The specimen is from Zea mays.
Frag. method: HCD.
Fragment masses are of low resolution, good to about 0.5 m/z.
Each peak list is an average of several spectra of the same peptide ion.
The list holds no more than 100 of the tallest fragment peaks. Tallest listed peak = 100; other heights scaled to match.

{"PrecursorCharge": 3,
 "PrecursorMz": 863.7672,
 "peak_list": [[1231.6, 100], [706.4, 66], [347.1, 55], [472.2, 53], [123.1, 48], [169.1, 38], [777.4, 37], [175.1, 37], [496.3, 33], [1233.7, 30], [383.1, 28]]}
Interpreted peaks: 347.1 [y3 +AEK], 706.4 [y6 +FLV], 777.4 [y7 +A], 1231.6 [y11], 472.2 [b5]
Likeliest peptide: DLGADN[+0.9840]GLIGQFGVGFYSAFLVAEK
Certainty: low
Not ruled out: DLGADNGLIGQ[+0.9840]FGVGFYSAFLVAEK (very low)
Too few site-determining ions to place the modification firmly.